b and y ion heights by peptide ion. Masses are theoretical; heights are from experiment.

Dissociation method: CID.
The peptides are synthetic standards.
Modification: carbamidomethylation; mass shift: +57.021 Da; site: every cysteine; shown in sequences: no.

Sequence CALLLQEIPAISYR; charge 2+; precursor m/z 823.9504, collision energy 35
232.075	1	b2+
338.182	3	y2+
345.159	16	b3+
410.240	1	y7++
425.214	32	y3+
458.243	13	b4+
538.298	5	y4+
571.327	30	b5+
595.332	2	y10++
609.336	5	y5+
699.386	14	b6+
706.388	100	y6+
708.417	6	y12++
819.472	5	y7+
828.428	3	b7+
941.512	57	b8+
948.515	27	y8+
1038.565	2	b9+
1076.573	43	y9+
1109.602	7	b10+
1189.658	25	y10+
1222.686	31	b11+
1302.742	9	y11+
1309.718	3	b12+
1415.826	1	y12+
1472.782	1	b13+

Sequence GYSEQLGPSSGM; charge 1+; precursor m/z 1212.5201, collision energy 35
381.144	2	y4+
437.167	1	b4+
478.197	72	y5+
535.218	100	y6+
565.225	1	b5+
648.302	55	y7+
678.309	23	b6+
735.331	24	b7+
776.361	20	y8+
832.384	7	b8+
905.403	3	y9+
919.416	17	b9+
992.435	17	y10+
1006.448	60	b10+
1063.469	31	b11+
1155.499	1	y11+

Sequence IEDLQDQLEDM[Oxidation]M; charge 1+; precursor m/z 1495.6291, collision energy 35
471.245	16	b4+
541.163	15	y4+
599.304	31	b5+
654.247	15	y5+
714.330	65	b6+
782.306	30	y6+
842.389	74	b7+
897.333	39	y7+
955.473	100	b8+
1025.391	23	y8+
1084.516	69	b9+
1138.475	31	y9+
1199.543	76	b10+
1253.502	10	y10+
1346.578	52	b11+